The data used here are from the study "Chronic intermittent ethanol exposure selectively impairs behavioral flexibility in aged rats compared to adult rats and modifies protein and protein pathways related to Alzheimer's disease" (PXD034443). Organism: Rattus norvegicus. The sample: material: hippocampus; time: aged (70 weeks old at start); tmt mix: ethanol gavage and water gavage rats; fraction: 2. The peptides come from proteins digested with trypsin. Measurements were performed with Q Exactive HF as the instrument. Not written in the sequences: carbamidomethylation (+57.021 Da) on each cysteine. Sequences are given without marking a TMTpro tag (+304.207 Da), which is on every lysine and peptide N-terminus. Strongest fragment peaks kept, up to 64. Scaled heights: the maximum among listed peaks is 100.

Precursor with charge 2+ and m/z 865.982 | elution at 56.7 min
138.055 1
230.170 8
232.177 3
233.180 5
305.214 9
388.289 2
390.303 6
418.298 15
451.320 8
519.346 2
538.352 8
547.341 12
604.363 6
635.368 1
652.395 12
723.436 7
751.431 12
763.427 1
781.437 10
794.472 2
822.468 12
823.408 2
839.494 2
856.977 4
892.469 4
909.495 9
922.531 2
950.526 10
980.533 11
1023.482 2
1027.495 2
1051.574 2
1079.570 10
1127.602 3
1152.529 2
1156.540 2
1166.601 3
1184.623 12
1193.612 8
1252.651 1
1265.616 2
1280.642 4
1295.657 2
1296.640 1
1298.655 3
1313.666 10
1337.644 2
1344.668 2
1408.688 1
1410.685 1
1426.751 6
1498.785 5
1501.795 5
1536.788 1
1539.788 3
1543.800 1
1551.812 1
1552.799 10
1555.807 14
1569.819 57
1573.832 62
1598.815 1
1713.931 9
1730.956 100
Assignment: LEGFAQENSK
Confidence: very strong
Competing matches: none
Molecular formula: C64[13C]14H125N15[15N]4O24
Matched intensity: 60%
Cleavages seen: 9 of 9
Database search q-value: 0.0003
Protein's organism: Rattus norvegicus
Neutral mass: 1729.949 Da
Residues whose order the peaks leave open: none
Fragment assignments:
305.21 → intact tag
390.30 → a1
418.30 → b1
451.32 → y1
519.35 → a2
538.35 → y2
547.34 → b2
604.36 → b3
635.37 → y3-NH3
652.40 → y3
723.44 → a4
751.43 → b4
763.43 → y4-H2O
781.44 → y4
794.47 → a5
822.47 → b5
856.98 → precursor-H2O 2+
892.47 → y5-NH3
909.50 → y5
922.53 → a6
950.53 → b6
980.53 → y6
1051.57 → a7
1079.57 → b7
1127.60 → y7
1166.60 → y8-H2O
1184.62 → y8
1193.61 → b8
1252.65 → a9
1280.64 → b9
1295.66 → y9-H2O
1296.64 → y9-NH3
1313.67 → y9
1730.96 → precursor